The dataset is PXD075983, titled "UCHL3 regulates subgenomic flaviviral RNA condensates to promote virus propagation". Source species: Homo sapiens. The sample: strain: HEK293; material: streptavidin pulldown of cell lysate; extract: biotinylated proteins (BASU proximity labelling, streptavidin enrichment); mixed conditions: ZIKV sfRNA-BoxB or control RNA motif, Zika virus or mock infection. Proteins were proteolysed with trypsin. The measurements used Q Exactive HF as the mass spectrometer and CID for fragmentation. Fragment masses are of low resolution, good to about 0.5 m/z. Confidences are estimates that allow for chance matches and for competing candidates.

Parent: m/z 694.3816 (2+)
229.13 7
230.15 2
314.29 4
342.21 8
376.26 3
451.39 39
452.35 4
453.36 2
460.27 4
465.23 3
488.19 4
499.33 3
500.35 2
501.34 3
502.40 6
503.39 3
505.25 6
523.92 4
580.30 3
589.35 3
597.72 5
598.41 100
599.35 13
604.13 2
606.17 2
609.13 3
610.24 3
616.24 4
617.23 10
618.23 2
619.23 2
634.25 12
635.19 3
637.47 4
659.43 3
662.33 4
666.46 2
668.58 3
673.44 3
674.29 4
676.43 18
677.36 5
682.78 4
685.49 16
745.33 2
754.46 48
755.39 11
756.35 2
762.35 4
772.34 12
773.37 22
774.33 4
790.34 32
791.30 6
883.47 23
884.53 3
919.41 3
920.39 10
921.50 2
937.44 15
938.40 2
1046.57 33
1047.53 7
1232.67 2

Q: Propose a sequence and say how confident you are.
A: NGGIYEGVFK(tmtpro) (very high, 99%)

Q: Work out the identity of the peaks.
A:
| m/z | ion |
|---|---|
| 598.41 | y2 |
| 754.46 | y4 |
| 451.39 | y1 |
| 1046.57 | y6 |
| 790.34 | b8 |
| 883.47 | y5 |
| 773.37 | b8-NH3 |
| 685.49 | parent-H2O^2 |
| 937.44 | b9 |
| 599.35 | y2 isotope |
| 634.25 | b6 |
| 772.34 | b8-H2O |
| 755.39 | y4 isotope |
| 920.39 | b9-NH3 |
| 617.23 | b6-NH3 |
| 342.21 | b4 |
| 1047.53 | y6 isotope |
| 229.13 | b3 |
| 791.30 | b8 isotope |
| 505.25 | b5 |
| 674.29 | b7-NH3 |
| 616.24 | b6-H2O |
| 523.92 | y6^2 |
| 762.35 | a8 |
| 774.33 | b8-NH3 isotope |
| 488.19 | b5-NH3 |
| 452.35 | y1 isotope |
| 637.47 | y9^2 |
| 673.44 | b7-H2O |
| 919.41 | b9-H2O |
| 884.53 | y5 isotope |
| 635.19 | b6 isotope |
| 938.40 | b9 isotope |
| 921.50 | b9-NH3 isotope |
| 618.23 | b6-NH3 isotope |

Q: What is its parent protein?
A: Ataxin-2 (ATXN2, Q99700), residues 286 to 295.

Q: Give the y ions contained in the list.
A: y1, y2, y4, y5, y6 and y9.